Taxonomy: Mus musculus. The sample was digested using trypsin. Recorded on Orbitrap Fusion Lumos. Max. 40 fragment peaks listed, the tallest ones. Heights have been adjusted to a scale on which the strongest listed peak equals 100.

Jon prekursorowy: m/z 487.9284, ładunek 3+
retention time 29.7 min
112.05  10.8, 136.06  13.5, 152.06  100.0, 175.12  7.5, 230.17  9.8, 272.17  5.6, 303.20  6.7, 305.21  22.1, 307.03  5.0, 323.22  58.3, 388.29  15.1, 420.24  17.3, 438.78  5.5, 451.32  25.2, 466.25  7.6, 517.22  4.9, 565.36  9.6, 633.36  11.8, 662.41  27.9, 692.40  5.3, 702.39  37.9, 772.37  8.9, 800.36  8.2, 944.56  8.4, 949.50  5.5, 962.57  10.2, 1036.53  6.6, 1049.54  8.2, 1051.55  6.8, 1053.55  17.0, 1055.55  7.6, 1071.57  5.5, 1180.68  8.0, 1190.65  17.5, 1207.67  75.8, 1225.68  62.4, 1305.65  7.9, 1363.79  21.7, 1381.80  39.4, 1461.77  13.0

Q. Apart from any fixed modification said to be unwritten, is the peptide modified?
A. Yes - a TMTpro tag on the N-terminus, phosphorylation on S4 and a TMTpro tag on K7.

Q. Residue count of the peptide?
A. Residues: 7.

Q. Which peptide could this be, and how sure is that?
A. (tmtpro)-DGRS(ph)PNK(tmtpro), very high

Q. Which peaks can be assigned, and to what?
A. 305.21 whole tag, 420.24 b_1, 451.32 y_1, 565.36 y_2, 633.36 b_3, 662.41 y_3, 702.39 b_4-H3PO4, 772.37 a_4, 800.36 b_4, 944.56 y_6-H3PO4, 1461.77 prec

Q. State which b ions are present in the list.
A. b1, b3 and b4.

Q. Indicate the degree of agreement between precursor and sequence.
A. Since the calculated m/z is 487.9284, the error works out to 0.0 ppm.

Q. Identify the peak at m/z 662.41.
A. You are looking at y_3 at m/z 662.41, which corresponds to the last 3 residues (PNK), charge 1+.

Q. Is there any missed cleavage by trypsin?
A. Missed cleavages: 1; C-terminal to R3.